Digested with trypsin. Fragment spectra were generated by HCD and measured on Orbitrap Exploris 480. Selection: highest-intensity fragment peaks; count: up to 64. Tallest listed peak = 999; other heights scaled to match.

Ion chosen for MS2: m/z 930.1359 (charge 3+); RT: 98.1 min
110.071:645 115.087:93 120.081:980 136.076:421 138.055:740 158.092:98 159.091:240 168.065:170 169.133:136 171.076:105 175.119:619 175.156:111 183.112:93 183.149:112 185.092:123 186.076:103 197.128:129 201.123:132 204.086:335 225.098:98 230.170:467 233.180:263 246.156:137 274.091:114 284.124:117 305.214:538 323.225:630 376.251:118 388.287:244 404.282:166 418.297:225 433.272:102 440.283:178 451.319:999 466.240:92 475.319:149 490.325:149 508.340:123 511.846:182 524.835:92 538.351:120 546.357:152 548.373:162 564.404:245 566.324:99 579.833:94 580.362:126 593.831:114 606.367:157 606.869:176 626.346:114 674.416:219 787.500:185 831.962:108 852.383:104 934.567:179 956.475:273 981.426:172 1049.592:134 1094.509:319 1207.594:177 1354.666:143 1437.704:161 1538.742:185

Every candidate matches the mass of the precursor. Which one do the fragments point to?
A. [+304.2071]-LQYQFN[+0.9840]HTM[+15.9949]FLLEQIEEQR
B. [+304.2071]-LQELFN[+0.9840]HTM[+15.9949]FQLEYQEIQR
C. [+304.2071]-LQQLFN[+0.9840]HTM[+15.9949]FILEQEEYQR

Answer: C
b and y ion matches: 3 for A, 3 for B and 14 for C.

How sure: 99%
Peak annotations: immonium F at 120.08; immonium H at 110.07; y1 at 175.12; whole tag at 305.21; immonium Y at 136.08; y8 at 1094.51; b1 at 418.30; b3 at 674.42; y12-CH4SO at 1538.74; b4 at 787.50; b5 at 934.57; y9 at 1207.59; y7 at 981.43; y11-CH4SO at 1437.70; b2 at 546.36; y10 at 1354.67; b6 at 1049.59; b7++ at 593.83; y6 at 852.38; y1-NH3 at 158.09; y3 at 466.24